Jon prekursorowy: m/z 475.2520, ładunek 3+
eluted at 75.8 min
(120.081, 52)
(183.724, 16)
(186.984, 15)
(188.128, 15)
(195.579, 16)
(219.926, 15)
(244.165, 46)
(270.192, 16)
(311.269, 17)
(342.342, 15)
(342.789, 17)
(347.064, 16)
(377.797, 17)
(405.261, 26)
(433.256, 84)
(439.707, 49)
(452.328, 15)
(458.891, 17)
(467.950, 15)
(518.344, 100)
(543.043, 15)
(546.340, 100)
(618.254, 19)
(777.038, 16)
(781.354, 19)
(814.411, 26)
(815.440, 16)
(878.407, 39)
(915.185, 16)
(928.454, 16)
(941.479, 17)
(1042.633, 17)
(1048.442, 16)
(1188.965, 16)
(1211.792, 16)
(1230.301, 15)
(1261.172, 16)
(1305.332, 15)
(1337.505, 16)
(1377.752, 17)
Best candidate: RLYIPGDM[+15.9949]AFPK
Probability correct: 0.99
PTMs: oxidation on M8; Theoretical neutral mass: 1422.7330 Da; Mass error: +0.9 ppm; Matched intensity: 56%; Backbone bonds with an ion: 6 of 11; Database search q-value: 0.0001; Source protein: peptidylprolyl isomerase (CHLRE_12g530300v5, A8IW09); Order taken from the database: R1-L2, G6-D7, M8-F10, P11-K12
Annotation: a4 (518.344) | b4 (546.340) | b3 (433.256) | immonium F (120.081) | y8(2+) (439.707) | y2 (244.165) | y8 (878.407) | a3 (405.261) | y8-64 (814.411) | y7 (781.354) | b7 (815.440) | b2 (270.192)

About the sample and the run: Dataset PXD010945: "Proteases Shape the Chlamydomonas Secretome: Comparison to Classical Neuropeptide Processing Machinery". Species sampled: Chlamydomonas reinhardtii. The sample: material: soluble secretome of mating gametes; extract: SDS-PAGE gel slice, tryptic digest. Protease for the digest: trypsin. For these measurements the instrument was Orbitrap Fusion.